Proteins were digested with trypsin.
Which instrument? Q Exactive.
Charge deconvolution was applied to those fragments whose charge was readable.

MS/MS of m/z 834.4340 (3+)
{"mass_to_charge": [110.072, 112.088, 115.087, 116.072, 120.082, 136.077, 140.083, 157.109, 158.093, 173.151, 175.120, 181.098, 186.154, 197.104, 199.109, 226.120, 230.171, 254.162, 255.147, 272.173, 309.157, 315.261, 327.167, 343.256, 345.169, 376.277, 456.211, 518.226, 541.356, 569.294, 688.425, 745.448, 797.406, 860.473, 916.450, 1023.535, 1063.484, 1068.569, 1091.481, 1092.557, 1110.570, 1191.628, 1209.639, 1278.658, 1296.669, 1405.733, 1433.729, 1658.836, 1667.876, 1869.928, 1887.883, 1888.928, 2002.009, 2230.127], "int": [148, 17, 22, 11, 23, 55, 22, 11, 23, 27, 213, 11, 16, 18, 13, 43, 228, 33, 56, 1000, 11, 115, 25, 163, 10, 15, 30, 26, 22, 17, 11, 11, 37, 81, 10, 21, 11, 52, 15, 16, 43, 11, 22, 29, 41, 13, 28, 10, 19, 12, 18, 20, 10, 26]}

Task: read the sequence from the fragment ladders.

Precursor record: m/z 834.4340 | charge 3+ | neutral mass 2500.280 Da.

The y ions, taken from the C-terminus, build up from water plus a proton (19.018):
y1 175.120: +156.102 = R
y2 272.173: +97.053 = P
y? 1068.569: +796.396 = a gap, left open
MH+ minus the last y ion: 1432.72 = a gap, left open

b ions read from the N-terminal end; the starting point is a proton (1.007):
b1 343.256: +342.249 = L/I with the terminal +229.16
b3 541.356: +198.100 = possibly P + T
b4 688.425: +147.069 = F
b5 745.448: +57.023 = G
b6 860.473: +115.025 = D
b7 1023.535: +163.062 = Y
b8 1110.570: +87.035 = S
b9 1209.639: +99.069 = V
b10 1296.669: +87.030 = S
b11 1433.729: +137.060 = H
b13 1658.836: +225.107 = possibly P + Q
b15 1888.928: +230.092 = possibly E + T, or M + V
b16 2002.009: +113.081 = L/I
b18 2230.127: +228.118 = possibly D + L/I, or E + V
Subtract the last b ion from the whole peptide (MH+, less water): 253.15 = possibly P + R

Combined: [+229.1629]-L[gap 198.100]FGDYSVSH[gap 225.107][gap 230.092]L[gap 228.118]PR. These steps give only the mass of each gap. L = Leu or Ile.

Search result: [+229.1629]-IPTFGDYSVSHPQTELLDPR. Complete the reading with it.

The gap of 198.100 is PT, calculated 198.100.
The gap of 225.107 is PQ, calculated 225.111.
The gap of 230.092 is TE, calculated 230.090.
The gap of 228.118 is LD, calculated 228.111.
The whole peptide comes to 2500.280 Da, against 2500.280 measured.

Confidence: 99%
Ions assigned: 272.17 = y2 | 230.17 = whole tag | 175.12 = y1 | 343.26 = b1 | 110.07 = H immonium | 315.26 = a1 | 860.47 = b6 | 255.15 = y2-NH3 | 136.08 = Y immonium | 1068.57 = y9 | 1110.57 = b8 | 226.12 = PQ internal | 1296.67 = b10 | 254.16 = y2-H2O | 456.21 = PQTE internal | 1278.66 = b10-H2O | 1433.73 = b11 | 518.23 = PTFGD internal | 2230.13 = b18 | 327.17 = PQT internal | 120.08 = F immonium | 158.09 = y1-NH3 | 541.36 = b3 | 1209.64 = b9 | 1023.54 = b7 | 1888.93 = b15 | 569.29 = PQTEL internal | 112.09 = R-NH3 immonium | 1092.56 = b8-H2O | 1405.73 = a11 | 199.11 = PT internal | 688.43 = b4 | 309.16 = PQT-H2O internal | 181.10 = PT-H2O internal | 745.45 = b5 | 1191.63 = b9-H2O | 157.11 = y1-H2O | 1658.84 = b13 | 2002.01 = b16